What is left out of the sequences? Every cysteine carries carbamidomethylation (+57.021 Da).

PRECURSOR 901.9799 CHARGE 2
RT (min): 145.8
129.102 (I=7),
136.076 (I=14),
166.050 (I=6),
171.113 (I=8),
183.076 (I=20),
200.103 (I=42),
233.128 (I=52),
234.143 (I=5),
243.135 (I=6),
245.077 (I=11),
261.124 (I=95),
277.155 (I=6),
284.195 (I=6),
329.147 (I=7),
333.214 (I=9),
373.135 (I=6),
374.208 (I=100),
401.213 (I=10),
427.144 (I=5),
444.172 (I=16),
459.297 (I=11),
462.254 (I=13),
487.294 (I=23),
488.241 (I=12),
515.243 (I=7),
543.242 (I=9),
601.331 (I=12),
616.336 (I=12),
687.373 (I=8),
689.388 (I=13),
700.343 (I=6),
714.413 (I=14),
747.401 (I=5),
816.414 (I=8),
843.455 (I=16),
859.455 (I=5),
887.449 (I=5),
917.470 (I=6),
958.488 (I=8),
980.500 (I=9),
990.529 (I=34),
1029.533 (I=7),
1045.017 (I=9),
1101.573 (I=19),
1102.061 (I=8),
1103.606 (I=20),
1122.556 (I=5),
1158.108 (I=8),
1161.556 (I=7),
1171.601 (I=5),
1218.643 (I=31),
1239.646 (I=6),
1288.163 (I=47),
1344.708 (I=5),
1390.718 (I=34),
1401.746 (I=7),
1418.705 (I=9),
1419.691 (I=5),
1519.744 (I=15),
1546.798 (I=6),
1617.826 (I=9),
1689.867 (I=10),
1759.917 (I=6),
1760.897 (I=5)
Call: IGLETADLFEIISPER (near certain)
Calculated mass: 1801.9462 Da; Matched intensity: 24%; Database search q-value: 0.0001; Species: Saccharomyces cerevisiae; Observed mass: 1801.945 Da; Residues the ladder does not order: T5-A6, P14-R16
Peak labels: 171.113 b2 | 284.195 b3 | 401.213 y3 | 488.241 y4 | 601.331 y5 | 700.343 b7 | 714.413 y6 | 843.455 y7 | 990.529 y8 | 1103.606 y9 | 1218.643 y10 | 1390.718 y12 | 1519.744 y13 | 1689.867 y15

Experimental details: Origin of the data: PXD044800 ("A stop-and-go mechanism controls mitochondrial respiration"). Organism(s): Saccharomyces cerevisiae. Digestion: trypsin. The instrument used was Orbitrap Exploris 480.